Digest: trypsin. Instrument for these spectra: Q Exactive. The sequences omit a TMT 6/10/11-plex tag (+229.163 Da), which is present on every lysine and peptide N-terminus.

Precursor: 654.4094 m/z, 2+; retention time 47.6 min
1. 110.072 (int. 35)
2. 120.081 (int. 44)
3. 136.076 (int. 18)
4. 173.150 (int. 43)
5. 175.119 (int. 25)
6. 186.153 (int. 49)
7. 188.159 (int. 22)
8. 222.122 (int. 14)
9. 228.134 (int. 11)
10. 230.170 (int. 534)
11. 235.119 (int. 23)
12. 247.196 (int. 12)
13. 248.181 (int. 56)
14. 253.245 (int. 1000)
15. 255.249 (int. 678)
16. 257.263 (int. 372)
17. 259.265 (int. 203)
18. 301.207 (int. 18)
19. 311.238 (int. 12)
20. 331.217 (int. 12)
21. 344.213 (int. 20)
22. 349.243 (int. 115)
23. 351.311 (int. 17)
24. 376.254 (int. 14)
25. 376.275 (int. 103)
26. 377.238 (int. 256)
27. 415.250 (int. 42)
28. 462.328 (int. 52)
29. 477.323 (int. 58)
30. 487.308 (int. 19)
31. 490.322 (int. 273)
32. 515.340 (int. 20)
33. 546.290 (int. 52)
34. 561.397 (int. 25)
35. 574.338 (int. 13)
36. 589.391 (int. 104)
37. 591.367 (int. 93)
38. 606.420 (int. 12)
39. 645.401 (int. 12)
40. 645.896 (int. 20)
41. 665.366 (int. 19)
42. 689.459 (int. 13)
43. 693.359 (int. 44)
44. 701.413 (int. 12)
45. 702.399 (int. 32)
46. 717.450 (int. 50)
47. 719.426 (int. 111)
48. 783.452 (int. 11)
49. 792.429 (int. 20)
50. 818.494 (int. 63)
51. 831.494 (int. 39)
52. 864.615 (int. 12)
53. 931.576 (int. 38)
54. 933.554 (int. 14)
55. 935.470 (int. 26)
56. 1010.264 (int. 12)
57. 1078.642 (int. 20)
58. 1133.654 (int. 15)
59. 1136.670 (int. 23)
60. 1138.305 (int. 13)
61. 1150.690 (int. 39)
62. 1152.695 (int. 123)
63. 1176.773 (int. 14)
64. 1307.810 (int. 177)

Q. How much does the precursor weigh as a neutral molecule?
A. In daltons, 1306.804, from (m/z − 1.00728) × 2.

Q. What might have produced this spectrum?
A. FLVQNTK
Assignment confidence: 0.99
Alternative assignments: -

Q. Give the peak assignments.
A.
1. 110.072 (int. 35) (?)
2. 120.081 (int. 44) (imm F)
3. 136.076 (int. 18) (?)
4. 173.150 (int. 43) (?)
5. 175.119 (int. 25) (?)
6. 186.153 (int. 49) (?)
7. 188.159 (int. 22) (?)
8. 222.122 (int. 14) (?)
9. 228.134 (int. 11) (?)
10. 230.170 (int. 534) (intact tag)
11. 235.119 (int. 23) (?)
12. 247.196 (int. 12) (?)
13. 248.181 (int. 56) (?)
14. 253.245 (int. 1000) (?)
15. 255.249 (int. 678) (?)
16. 257.263 (int. 372) (?)
17. 259.265 (int. 203) (?)
18. 301.207 (int. 18) (?)
19. 311.238 (int. 12) (?)
20. 331.217 (int. 12) (?)
21. 344.213 (int. 20) (?)
22. 349.243 (int. 115) (a1+)
23. 351.311 (int. 17) (?)
24. 376.254 (int. 14) (?)
25. 376.275 (int. 103) (y1+)
26. 377.238 (int. 256) (b1+)
27. 415.250 (int. 42) (?)
28. 462.328 (int. 52) (a2+)
29. 477.323 (int. 58) (y2+)
30. 487.308 (int. 19) (?)
31. 490.322 (int. 273) (b2+)
32. 515.340 (int. 20) (?)
33. 546.290 (int. 52) (?)
34. 561.397 (int. 25) (a3+)
35. 574.338 (int. 13) (y3-NH3+)
36. 589.391 (int. 104) (b3+)
37. 591.367 (int. 93) (y3+)
38. 606.420 (int. 12) (?)
39. 645.401 (int. 12) (prec-H2O++)
40. 645.896 (int. 20) (prec-NH3++)
41. 665.366 (int. 19) (?)
42. 689.459 (int. 13) (a4+)
43. 693.359 (int. 44) (?)
44. 701.413 (int. 12) (y4-H2O+)
45. 702.399 (int. 32) (y4-NH3+)
46. 717.450 (int. 50) (b4+)
47. 719.426 (int. 111) (y4+)
48. 783.452 (int. 11) (?)
49. 792.429 (int. 20) (?)
50. 818.494 (int. 63) (y5+)
51. 831.494 (int. 39) (b5+)
52. 864.615 (int. 12) (?)
53. 931.576 (int. 38) (y6+)
54. 933.554 (int. 14) (?)
55. 935.470 (int. 26) (?)
56. 1010.264 (int. 12) (?)
57. 1078.642 (int. 20) (?)
58. 1133.654 (int. 15) (?)
59. 1136.670 (int. 23) (?)
60. 1138.305 (int. 13) (?)
61. 1150.690 (int. 39) (?)
62. 1152.695 (int. 123) (?)
63. 1176.773 (int. 14) (?)
64. 1307.810 (int. 177) (prec+)

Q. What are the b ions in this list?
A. b1, b2, b3, b4 and b5.

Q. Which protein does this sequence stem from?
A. isoleucine--tRNA ligase (KIW84_073892, A0A9D4VQP5, Pisum sativum), residues 693 to 699.

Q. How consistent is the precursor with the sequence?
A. Compared with the calculated m/z (654.4080), the error amounts to +2.1 ppm.

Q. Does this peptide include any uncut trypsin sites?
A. No missed cleavages.